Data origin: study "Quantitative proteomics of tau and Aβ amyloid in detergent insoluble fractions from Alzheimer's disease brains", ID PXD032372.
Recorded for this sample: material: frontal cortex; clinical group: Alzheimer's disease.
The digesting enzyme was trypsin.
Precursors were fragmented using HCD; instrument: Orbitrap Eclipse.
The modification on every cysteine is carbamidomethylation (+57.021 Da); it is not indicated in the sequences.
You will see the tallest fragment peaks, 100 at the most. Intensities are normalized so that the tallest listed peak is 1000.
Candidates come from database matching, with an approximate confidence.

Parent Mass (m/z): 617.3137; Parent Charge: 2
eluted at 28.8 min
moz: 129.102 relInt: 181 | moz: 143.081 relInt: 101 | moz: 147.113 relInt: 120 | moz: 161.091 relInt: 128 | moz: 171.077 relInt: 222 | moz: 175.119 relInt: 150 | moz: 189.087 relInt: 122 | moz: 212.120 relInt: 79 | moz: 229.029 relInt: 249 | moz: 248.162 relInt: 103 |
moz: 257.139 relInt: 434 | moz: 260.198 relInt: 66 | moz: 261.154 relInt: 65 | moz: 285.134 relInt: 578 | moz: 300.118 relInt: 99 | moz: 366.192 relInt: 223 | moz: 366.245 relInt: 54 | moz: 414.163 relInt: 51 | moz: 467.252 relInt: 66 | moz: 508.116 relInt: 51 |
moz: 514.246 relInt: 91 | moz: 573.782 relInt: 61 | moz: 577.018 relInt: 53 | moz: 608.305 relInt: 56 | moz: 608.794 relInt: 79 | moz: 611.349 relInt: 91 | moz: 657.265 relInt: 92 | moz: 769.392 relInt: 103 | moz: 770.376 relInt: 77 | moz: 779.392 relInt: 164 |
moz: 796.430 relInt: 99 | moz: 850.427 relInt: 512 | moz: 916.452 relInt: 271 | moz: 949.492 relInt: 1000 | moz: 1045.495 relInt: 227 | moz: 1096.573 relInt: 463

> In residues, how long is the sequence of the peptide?
The peptide has 11 residues.

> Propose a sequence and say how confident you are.
HFVASSSTIER
Match probability: 99%
Also possible: none

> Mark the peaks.
175.119 y1 +R
779.392 y7
850.427 y8 +A
949.492 y9 +V
1096.573 y10 +F
285.134 b2 +HF
366.192 b3-H2O
257.139 a2
608.305 parent-H2O²⁺
608.794 parent-NH3²⁺
161.091 int. ST-CO
171.077 int. ST-H2O
189.087 int. ST

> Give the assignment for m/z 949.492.
The peak at m/z 949.492 is the ion y9, which here means the last 9 residues (VASSSTIER), charge 1+.